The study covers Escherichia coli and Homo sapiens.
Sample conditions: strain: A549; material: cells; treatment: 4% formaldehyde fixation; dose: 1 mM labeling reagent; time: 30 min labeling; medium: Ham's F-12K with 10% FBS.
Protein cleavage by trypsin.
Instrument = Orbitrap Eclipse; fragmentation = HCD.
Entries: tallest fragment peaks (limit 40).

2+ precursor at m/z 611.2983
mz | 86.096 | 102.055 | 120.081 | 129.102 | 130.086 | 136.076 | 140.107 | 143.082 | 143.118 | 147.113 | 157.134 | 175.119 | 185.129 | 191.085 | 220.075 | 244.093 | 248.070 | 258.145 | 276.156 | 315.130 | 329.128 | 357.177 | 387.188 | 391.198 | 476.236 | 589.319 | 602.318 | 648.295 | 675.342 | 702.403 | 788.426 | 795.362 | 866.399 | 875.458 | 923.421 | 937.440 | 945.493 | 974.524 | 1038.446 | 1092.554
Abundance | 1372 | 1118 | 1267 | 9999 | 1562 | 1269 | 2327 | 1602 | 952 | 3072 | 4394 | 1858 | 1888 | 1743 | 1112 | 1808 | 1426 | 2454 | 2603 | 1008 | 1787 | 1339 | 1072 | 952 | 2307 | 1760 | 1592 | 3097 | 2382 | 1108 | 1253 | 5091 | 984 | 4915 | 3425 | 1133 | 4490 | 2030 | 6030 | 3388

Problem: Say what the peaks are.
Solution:
175.119,y1 +R
675.342,y6
788.426,y7 +L
875.458,y8 +S
974.524,y9 +V
248.070,b2 +C(cam)S
329.128,b3-H2O
220.075,a2
86.096,immonium L/I
102.055,immonium E

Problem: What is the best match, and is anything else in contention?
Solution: C(cam)SVSLSNVEAR - almost certain
Likely interfering peptide: ALDGAFTEENR (2+, m/z 611.79): b2 185.129, b4 357.177, y5 648.295, y6 795.362, y7 866.399, y8 923.421, y9 1038.446